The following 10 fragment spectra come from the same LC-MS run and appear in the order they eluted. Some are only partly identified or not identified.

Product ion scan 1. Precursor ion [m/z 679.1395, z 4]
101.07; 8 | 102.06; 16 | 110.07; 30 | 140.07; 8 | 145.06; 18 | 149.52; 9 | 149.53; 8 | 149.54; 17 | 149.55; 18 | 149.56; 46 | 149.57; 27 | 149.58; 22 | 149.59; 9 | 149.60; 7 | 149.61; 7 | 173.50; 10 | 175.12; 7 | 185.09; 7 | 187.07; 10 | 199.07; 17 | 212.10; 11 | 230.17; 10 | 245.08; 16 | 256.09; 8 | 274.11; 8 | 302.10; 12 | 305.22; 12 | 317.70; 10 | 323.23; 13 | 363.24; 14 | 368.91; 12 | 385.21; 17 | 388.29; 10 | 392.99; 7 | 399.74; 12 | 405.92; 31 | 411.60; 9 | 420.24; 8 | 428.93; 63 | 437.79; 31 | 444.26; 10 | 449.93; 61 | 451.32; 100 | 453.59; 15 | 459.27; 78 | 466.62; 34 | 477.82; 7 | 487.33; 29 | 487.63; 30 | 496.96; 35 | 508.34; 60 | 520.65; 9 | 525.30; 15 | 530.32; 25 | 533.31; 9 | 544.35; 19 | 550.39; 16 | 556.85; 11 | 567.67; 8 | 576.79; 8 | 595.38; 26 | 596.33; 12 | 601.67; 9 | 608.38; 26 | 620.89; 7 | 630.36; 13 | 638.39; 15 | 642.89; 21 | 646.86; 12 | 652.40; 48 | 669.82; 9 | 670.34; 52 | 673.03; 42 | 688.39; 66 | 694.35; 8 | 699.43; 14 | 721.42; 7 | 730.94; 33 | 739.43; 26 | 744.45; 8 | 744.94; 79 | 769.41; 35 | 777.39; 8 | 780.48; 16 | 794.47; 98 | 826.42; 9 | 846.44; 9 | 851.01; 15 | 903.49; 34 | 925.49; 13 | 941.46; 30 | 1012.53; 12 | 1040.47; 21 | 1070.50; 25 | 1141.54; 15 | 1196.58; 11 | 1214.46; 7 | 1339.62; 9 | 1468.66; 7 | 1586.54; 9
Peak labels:
* 101.07 = Imm-Q
* 102.06 = Imm-E
* 110.07 = Imm-H
* 145.06 = SG internal
* 187.07 = GE internal
* 256.09 = SGE-H2O internal
* 274.11 = SGE internal
* 305.22 = cleaved tag
* 317.70 = y4-H2O++
* 363.24 = b4+++
* 405.92 = b5+++
* 437.79 = b2++
* 451.32 = y1
* 459.27 = b6+++
* 487.33 = b3++
* 496.96 = b7+++
* 508.34 = y2
* 544.35 = b4++
* 567.67 = b9+++
* 595.38 = y3
* 608.38 = b5++
* 652.40 = y4
* 688.39 = b6++
* 721.42 = y5-H2O
* 739.43 = y5
* 744.94 = b7++
* 794.47 = b8++
* 851.01 = b9++
* 925.49 = y7
* 1012.53 = y8
Proposed sequence: [TMTpro]-K[TMTpro]HVNQC[Carbamidomethyl]IVISGESGSGK[TMTpro] isolated at M+1, probability 99%
Matched intensity: 45%

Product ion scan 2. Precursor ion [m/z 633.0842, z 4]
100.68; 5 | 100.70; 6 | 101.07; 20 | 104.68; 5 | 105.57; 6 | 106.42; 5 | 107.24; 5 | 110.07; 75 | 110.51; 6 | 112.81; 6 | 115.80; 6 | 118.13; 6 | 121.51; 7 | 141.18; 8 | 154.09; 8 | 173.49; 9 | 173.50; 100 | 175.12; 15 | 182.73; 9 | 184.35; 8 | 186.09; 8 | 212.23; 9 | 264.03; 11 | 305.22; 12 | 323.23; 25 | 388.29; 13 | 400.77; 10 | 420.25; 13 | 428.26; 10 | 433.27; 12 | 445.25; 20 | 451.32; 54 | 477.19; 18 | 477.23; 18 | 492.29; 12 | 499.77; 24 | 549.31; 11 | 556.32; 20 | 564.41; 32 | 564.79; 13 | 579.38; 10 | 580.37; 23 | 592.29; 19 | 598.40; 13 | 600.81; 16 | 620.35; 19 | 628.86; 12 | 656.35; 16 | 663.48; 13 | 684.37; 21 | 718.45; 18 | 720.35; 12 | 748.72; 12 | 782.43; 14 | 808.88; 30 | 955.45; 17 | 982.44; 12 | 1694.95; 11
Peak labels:
* 101.07 = Imm-Q
* 110.07 = Imm-H
* 175.12 = y1
* 305.22 = cleaved tag
* 428.26 = b5++
* 433.27 = b1
* 445.25 = y4
* 492.29 = b6++
* 556.32 = b7++
* 592.29 = y5
* 620.35 = b8++
* 656.35 = y6-CH4SO
* 684.37 = b9++
* 718.45 = b4
* 720.35 = y6
* 782.43 = b11-H2O++
Proposed sequence: [TMTpro]-QTIAHQQQQLTN[Deamidated]LQM[Oxidation]AAQR, probability 75%; [TMTpro]-QTIAHQQQQLTNLQM[Oxidation]AAQR isolated at M+1, probability 5%
The 1 Da shift has two readings: isotope or deamidation.

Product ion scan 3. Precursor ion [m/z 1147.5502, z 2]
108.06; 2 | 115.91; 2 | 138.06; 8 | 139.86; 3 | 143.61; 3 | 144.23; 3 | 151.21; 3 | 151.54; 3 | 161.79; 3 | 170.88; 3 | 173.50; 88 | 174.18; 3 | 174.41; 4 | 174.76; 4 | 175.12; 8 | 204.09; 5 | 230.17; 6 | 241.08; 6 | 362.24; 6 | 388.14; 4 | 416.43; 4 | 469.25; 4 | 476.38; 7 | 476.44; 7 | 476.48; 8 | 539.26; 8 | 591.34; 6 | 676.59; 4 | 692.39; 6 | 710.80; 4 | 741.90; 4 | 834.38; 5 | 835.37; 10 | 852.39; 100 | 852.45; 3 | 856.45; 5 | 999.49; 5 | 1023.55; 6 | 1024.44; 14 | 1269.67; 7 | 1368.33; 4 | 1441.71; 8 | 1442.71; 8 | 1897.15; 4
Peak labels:
* 175.12 = y1
* 362.24 = b1
* 539.26 = y4
* 591.34 = b3
* 692.39 = b4
* 834.38 = y7-H2O
* 852.39 = y7
* 1023.55 = b7-H2O
* 1024.44 = y9
* 1269.67 = b9
* 1441.71 = b11
* 1442.71 = b11 iso1
Proposed sequence: [TMTpro]-GTQTYSVLDGDPSENYSR isolated at M+1, probability 90%
Matched intensity: 44%

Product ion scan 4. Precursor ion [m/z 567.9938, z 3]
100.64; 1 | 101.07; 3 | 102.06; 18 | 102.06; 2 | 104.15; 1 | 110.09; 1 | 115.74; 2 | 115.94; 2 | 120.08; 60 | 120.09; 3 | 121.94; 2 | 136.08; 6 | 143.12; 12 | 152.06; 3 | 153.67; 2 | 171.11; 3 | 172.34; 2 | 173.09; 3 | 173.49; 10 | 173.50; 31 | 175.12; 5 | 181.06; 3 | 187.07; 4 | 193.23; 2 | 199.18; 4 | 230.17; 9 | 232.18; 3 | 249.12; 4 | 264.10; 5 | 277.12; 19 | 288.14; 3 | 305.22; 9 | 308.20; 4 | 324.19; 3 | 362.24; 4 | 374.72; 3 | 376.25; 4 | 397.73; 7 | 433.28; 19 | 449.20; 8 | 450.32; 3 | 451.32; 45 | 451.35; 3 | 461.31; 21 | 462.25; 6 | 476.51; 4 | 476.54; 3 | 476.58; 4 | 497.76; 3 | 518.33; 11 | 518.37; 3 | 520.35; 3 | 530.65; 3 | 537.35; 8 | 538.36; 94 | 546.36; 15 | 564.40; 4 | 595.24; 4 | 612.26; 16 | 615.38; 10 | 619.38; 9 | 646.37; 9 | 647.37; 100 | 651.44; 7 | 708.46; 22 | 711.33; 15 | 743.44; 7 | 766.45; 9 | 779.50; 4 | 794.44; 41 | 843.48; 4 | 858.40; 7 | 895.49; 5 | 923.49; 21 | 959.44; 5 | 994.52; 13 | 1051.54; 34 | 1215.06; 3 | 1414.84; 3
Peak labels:
* 102.06 = Imm-E
* 120.08 = Imm-F
* 143.12 = GI-CO internal
* 171.11 = GI internal
* 187.07 = GE internal
* 249.12 = EF-CO internal
* 277.12 = EF internal
* 305.22 = cleaved tag
* 362.24 = b1
* 451.32 = y1
* 461.31 = b2
* 518.33 = b3
* 520.35 = y2-H2O
* 538.36 = y2
* 619.38 = a4
* 647.37 = b4
* 651.44 = y3
* 708.46 = y4
* 766.45 = a5
* 779.50 = y5
* 794.44 = b5
* 895.49 = a6
* 923.49 = b6
* 994.52 = b7
* 1051.54 = b8
Proposed sequence: [TMTpro]-GVGEFEAGISK[TMTpro], probability 99%
Error: +0.1 ppm | Matched intensity: 66%

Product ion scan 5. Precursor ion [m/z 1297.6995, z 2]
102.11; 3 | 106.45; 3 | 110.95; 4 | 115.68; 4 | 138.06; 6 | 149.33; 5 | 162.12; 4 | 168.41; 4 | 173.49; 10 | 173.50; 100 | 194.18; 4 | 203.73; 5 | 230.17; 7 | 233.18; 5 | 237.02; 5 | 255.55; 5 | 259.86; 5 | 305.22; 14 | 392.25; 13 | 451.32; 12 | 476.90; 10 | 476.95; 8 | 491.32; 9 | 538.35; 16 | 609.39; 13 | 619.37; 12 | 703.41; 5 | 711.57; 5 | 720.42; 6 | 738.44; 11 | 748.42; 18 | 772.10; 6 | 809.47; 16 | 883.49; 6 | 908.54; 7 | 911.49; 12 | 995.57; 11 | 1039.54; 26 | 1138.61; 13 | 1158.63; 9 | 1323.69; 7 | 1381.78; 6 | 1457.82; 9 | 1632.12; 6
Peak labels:
* 305.22 = cleaved tag
* 392.25 = b1
* 451.32 = y1
* 491.32 = b2
* 538.35 = y2
* 609.39 = y3
* 619.37 = b3
* 720.42 = y4-H2O
* 738.44 = y4
* 748.42 = b4
* 809.47 = y5
* 883.49 = a5
* 908.54 = y6
* 911.49 = b5
* 995.57 = y7
* 1039.54 = b6
* 1138.61 = b7
* 1158.63 = y8
* 1323.69 = b9
* 1381.78 = y10-H2O
Proposed sequence: [TMTpro]-SVQEYQVGQLYSVAEASK[TMTpro], probability 99%
Error: -1.6 ppm | Matched intensity: 51%

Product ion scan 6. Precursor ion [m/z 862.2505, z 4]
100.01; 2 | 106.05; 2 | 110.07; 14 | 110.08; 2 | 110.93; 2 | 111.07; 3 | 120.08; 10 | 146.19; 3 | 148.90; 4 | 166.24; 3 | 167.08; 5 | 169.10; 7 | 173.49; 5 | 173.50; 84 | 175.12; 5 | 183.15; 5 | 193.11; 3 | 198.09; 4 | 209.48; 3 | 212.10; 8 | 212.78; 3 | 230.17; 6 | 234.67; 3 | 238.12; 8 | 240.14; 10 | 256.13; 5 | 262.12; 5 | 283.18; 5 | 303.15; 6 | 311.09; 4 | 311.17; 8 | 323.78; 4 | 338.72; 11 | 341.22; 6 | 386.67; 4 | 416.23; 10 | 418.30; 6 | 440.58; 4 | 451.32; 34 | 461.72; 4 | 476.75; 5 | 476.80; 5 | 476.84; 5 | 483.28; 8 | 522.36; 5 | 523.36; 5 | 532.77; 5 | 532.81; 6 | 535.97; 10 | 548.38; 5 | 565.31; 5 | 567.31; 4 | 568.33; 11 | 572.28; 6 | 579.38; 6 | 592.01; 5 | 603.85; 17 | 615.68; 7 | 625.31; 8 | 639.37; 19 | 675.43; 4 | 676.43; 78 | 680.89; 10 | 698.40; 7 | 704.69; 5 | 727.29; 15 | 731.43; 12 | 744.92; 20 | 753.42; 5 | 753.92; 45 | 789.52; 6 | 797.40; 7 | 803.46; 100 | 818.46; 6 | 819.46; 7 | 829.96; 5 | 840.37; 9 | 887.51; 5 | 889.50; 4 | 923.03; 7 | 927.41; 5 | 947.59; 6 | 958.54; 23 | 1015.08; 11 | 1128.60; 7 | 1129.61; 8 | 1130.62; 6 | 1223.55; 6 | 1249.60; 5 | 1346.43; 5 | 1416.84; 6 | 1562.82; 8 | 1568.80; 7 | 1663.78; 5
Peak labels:
* 110.07 = Imm-H
* 169.10 = PA internal
* 238.12 = PSA-H2O internal
* 240.14 = PAA internal
* 256.13 = PSA internal
* 311.17 = PAAA internal
* 338.72 = y3++
* 451.32 = y1
* 483.28 = b6++
* 532.81 = b7++
* 568.33 = b8++
* 579.38 = y2
* 603.85 = b9++
* 639.37 = b10++
* 676.43 = y3
* 680.89 = b11-H2O++
* 731.43 = b4
* 744.92 = b12-H2O++
* 753.92 = b12++
* 789.52 = y4
* 803.46 = b13++
* 887.51 = b15++
* 923.03 = b16++
* 947.59 = y6
* 958.54 = b17++
* 1015.08 = b18++
* 1416.84 = y11
Proposed sequence: [TMTpro]-VQAQPHVAAATQVPAAALPSALTSALPQK[TMTpro] isolated at M+1, probability 99%
Matched intensity: 53%

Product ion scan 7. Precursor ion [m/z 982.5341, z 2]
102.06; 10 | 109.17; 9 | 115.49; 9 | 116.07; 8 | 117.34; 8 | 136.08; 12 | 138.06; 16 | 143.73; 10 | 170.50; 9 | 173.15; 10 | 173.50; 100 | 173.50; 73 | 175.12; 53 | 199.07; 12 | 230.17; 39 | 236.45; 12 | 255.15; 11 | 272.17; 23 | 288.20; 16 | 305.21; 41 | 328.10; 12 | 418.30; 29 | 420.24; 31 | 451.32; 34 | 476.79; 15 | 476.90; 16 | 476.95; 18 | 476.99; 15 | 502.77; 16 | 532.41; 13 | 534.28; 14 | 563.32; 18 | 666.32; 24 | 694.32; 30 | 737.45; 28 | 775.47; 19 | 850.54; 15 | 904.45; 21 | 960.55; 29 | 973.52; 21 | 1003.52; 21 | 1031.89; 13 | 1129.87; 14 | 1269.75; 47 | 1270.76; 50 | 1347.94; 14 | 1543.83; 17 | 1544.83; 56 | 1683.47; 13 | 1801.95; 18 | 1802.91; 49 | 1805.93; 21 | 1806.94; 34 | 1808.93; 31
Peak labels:
* 175.12 = y1
* 288.20 = y2
* 305.21 = cleaved tag
* 420.24 = b1
* 534.28 = b2
* 563.32 = y5
* 666.32 = a3
* 694.32 = b3
* 775.47 = y7
* 904.45 = b5
* 960.55 = y9
* 973.52 = prec-NH3++
* 1003.52 = b6
* 1269.75 = y12
* 1270.76 = y12 iso1
* 1543.83 = y14
* 1544.83 = y14 iso1
Proposed sequence: [TMTpro]-DNC[Carbamidomethyl]PLVANLVTSSLR isolated at M+1, probability 99%
Matched intensity: 39%

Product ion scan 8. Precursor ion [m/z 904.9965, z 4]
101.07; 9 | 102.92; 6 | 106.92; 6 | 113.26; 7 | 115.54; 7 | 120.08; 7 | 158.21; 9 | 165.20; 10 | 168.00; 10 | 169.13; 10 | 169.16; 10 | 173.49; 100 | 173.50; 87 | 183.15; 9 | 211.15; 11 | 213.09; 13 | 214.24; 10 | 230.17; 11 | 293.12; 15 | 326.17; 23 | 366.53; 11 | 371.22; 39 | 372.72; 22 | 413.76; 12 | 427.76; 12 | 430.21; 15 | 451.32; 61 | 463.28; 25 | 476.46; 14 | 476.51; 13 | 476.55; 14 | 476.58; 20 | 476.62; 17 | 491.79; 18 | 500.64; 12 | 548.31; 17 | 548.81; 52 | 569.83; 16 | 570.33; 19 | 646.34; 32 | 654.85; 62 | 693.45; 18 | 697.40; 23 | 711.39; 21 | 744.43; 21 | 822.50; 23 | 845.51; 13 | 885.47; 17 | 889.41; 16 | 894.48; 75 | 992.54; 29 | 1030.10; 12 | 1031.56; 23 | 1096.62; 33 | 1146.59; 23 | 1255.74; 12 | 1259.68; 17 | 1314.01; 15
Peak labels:
* 120.08 = Imm-F
* 183.15 = LP-CO internal
* 211.15 = LP internal
* 213.09 = PD internal
* 326.17 = PDL internal
* 371.22 = b4++
* 427.76 = b5++
* 430.21 = PAFN internal
* 451.32 = y1
* 463.28 = b6++
* 491.79 = b7++
* 548.81 = b8++
* 646.34 = b10-NH3++
* 654.85 = b10++
* 711.39 = b11++
* 885.47 = y15-H2O++
* 894.48 = y15++
* 992.54 = y17++
* 1031.56 = y8
* 1096.62 = b8
* 1146.59 = y9
* 1259.68 = y10
Proposed sequence: [TMTpro]-HIADLAGNPDLVLPVPAFNVIN[Deamidated]GGSHAGNK[TMTpro], probability 85%
Error: -2.5 ppm | Matched intensity: 49%

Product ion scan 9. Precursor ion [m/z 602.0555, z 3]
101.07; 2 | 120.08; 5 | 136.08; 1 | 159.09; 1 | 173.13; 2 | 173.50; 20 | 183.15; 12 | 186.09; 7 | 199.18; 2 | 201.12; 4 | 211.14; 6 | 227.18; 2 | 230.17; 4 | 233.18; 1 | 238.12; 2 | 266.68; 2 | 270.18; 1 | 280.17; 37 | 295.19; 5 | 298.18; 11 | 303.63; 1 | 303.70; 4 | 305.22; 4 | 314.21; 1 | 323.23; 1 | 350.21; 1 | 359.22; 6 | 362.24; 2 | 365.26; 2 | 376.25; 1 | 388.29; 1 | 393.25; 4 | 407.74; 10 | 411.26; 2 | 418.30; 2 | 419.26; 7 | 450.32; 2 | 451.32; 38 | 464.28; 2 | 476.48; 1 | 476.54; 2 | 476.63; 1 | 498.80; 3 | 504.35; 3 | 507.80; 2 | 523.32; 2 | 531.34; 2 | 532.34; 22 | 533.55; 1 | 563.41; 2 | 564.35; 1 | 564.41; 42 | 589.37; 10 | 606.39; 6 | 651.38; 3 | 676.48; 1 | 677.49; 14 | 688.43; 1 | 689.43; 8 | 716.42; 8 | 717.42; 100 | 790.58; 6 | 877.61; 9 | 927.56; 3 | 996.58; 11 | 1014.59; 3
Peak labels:
* 101.07 = Imm-Q
* 173.13 = LS-CO internal
* 183.15 = PL-CO internal
* 186.09 = GQ internal
* 199.18 = LL-CO internal
* 201.12 = LS internal
* 211.14 = PL internal
* 227.18 = LL internal
* 280.17 = PLS-H2O internal
* 298.18 = PLS internal
* 305.22 = cleaved tag
* 314.21 = LSL internal
* 362.24 = b1
* 411.26 = PLSL internal
* 419.26 = b2
* 451.32 = y1
* 504.35 = a3
* 532.34 = b3
* 564.41 = y2
* 589.37 = b4
* 677.49 = y3
* 689.43 = a5
* 717.42 = b5
* 790.58 = y4
* 877.61 = y5
* 927.56 = b7
* 996.58 = b8-H2O
* 1014.59 = b8
Proposed sequence: [TMTpro]-GGIGQPLSLLLK[TMTpro], probability 99%
Error: -1.8 ppm | Matched intensity: 76%

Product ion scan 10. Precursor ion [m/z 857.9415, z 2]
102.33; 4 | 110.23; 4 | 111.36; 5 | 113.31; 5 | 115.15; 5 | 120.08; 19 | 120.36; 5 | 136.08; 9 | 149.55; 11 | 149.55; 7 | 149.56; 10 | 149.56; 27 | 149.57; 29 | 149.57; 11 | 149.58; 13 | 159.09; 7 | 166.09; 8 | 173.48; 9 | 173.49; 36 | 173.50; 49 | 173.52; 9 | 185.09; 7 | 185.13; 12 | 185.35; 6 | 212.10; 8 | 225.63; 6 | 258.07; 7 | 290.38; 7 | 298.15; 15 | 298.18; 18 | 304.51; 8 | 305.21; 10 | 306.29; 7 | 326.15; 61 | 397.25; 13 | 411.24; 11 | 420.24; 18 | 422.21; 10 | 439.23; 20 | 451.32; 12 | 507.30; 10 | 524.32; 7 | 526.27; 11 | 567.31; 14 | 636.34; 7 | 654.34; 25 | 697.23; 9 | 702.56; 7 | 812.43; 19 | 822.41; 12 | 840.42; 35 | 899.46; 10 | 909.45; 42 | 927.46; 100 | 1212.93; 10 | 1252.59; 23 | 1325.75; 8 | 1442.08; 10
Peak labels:
* 120.08 = Imm-F
* 159.09 = Imm-W
* 166.09 = y1
* 212.10 = PGG internal
* 305.21 = cleaved tag
* 326.15 = PGGN internal
* 420.24 = b1
* 439.23 = PGGNI internal
* 567.31 = b2
* 636.34 = b3-H2O
* 654.34 = b3
* 812.43 = a4
* 822.41 = b4-H2O
* 840.42 = b4
* 899.46 = a5
* 909.45 = b5-H2O
* 927.46 = b5
* 1252.59 = b9
Proposed sequence: [TMTpro]-DFSWSPGGNIIAF, probability 99%
Error: -0.2 ppm | Matched intensity: 49%

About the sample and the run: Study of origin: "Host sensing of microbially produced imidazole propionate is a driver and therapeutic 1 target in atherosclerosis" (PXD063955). Derived from Mus musculus. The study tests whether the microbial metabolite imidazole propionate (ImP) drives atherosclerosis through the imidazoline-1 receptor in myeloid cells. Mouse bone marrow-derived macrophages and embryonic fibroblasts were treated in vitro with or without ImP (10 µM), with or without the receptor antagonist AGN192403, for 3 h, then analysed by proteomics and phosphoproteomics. The protease here was trypsin. The measurements used Orbitrap Fusion as the mass spectrometer and HCD for fragmentation.